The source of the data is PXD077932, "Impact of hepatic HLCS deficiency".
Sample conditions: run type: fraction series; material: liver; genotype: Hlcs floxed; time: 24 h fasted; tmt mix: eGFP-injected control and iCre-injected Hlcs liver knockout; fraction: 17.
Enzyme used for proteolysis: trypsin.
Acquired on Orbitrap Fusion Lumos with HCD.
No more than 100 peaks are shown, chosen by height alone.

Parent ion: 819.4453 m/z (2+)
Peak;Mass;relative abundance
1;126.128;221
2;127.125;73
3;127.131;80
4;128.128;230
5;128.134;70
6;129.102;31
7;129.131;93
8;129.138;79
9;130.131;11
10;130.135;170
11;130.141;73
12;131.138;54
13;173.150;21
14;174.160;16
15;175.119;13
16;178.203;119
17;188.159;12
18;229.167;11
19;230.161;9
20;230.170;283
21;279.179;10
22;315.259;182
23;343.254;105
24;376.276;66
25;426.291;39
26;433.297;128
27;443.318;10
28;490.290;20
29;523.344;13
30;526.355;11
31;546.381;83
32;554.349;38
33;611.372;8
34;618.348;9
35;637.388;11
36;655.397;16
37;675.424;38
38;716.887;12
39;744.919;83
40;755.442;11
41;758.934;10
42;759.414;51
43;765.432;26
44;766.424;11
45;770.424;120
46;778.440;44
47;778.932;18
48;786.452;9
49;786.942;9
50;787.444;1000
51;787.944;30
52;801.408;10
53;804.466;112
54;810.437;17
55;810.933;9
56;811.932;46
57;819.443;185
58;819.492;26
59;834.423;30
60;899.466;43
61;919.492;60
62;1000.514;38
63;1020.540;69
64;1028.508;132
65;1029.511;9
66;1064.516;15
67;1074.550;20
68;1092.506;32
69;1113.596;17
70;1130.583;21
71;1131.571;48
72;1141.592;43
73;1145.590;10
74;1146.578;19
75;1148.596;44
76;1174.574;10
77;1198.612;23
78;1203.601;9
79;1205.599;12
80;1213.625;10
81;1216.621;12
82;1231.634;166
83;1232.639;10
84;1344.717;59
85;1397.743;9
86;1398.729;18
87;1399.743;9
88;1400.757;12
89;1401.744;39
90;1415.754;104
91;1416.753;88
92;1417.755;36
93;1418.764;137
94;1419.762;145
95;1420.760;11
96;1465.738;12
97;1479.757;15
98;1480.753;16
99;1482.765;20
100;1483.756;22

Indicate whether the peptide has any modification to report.
Yes, list a TMT 6/10/11-plex tag on the N-terminus, oxidation on M2 and a TMT 6/10/11-plex tag on K10.

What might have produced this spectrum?
[+229.1629]-IM[+15.9949]QTDEEIGK[+229.1629] [0.99]

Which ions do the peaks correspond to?
- 126.13: tag reporter
- 127.13: tag reporter
- 127.13: tag reporter
- 128.13: tag reporter
- 128.13: tag reporter
- 129.13: tag reporter
- 129.14: tag reporter
- 130.13: tag reporter
- 130.14: tag reporter
- 130.14: tag reporter
- 131.14: tag reporter
- 230.17: tag ion
- 315.26: a1
- 343.25: b1
- 376.28: y1
- 426.29: b2-CH4SO
- 433.30: y2
- 490.29: b2
- 546.38: y3
- 554.35: b3-CH4SO
- 618.35: b3
- 655.40: b4-CH4SO
- 675.42: y4
- 770.42: b5-CH4SO
- 786.45: y5-H2O
- 787.44: y5-NH3
- 804.47: y5
- 810.44: parent-H2O++
- 810.93: parent-H2O++ isotope
- 819.44: parent++
- 834.42: b5
- 899.47: b6-CH4SO
- 919.49: y6
- 1020.54: y7
- 1028.51: b7-CH4SO
- 1029.51: b7-CH4SO isotope
- 1064.52: a7
- 1092.51: b7
- 1130.58: y8-H2O
- 1131.57: y8-NH3
- 1141.59: b8-CH4SO
- 1148.60: y8
- 1198.61: b9-CH4SO
- 1205.60: b8
- 1231.63: y9-CH4SO
- 1232.64: y9-CH4SO isotope

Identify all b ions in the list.
b1, b2, b3, b5, b7 and b8.